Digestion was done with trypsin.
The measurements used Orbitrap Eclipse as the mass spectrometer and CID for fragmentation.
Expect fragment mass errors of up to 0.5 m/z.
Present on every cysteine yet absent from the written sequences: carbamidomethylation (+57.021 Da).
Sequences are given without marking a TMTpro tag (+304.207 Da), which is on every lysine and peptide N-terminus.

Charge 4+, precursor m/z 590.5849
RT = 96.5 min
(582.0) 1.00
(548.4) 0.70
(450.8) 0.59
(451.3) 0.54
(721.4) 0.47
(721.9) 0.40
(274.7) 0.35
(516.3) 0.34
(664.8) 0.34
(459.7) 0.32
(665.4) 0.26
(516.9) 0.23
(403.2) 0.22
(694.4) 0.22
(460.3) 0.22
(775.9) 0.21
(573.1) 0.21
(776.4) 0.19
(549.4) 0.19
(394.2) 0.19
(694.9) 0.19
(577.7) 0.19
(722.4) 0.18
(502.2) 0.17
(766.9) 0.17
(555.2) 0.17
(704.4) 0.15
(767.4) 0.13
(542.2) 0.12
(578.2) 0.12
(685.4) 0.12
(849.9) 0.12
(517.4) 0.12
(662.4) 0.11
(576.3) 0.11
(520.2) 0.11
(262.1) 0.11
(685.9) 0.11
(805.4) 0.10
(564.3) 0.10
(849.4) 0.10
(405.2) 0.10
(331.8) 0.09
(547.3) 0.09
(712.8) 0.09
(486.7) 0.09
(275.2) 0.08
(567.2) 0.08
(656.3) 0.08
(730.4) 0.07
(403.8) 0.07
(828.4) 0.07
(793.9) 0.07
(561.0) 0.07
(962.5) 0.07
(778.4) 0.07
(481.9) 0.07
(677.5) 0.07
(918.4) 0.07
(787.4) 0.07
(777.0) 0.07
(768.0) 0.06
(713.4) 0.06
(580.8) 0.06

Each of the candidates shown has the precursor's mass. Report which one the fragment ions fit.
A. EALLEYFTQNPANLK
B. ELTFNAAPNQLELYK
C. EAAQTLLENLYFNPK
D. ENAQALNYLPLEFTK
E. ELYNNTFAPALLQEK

C (EAAQTLLENLYFNPK). b and y ions matched: 2 for A, 3 for B, 15 for C, 5 for D and 4 for E.

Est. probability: 99%
Fragment assignments: y1+ (451.3); y2+ (548.4); y2++ (274.7); y3+ (662.4); y3++ (331.8); y8++ (664.8); y9++ (721.4); y11++ (828.4); b3+ (576.3); b4+ (704.4); b5+ (805.4); b6+ (918.4); b7++ (516.3); b8++ (580.8); b10++ (694.4); b11++ (775.9); b12++ (849.4); b5-H2O+ (787.4); y2+ M+1 (549.4)